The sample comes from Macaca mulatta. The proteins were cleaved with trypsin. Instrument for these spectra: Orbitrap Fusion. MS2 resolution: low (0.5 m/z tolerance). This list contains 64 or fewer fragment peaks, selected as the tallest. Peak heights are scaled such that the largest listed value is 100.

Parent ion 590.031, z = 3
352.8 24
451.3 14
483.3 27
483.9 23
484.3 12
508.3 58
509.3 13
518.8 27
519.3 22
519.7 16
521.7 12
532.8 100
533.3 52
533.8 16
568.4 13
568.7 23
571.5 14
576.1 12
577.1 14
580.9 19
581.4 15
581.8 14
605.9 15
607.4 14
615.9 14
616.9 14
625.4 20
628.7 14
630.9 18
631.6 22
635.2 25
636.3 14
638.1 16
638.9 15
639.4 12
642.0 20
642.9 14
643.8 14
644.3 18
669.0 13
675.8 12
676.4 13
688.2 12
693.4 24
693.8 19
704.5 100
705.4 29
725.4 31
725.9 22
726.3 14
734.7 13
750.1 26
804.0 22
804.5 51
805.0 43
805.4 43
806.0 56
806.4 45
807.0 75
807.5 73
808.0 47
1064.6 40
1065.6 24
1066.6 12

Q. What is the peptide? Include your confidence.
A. [+304.2071]-RPYFPVPVGK[+304.2071]
Confidence: 0.99

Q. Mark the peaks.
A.
y1 451.3
y2 508.3
y3 607.4
y4 704.5
y8^2 605.9
b5^2 483.3
b6 1064.6
b6^2 532.8
b7^2 581.4
b8^2 630.9
a3 693.4
y2 iso1 509.3
y4 iso1 705.4
b6 iso1 1065.6

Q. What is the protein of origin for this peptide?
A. Complement factor H (CFH, H9H3P6), residues 342 to 351; it is shared, with other genes numbering 2.

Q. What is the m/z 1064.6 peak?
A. m/z 1064.6 is labelled b6, which refers to the first 6 residues (RPYFPV), charge 1+.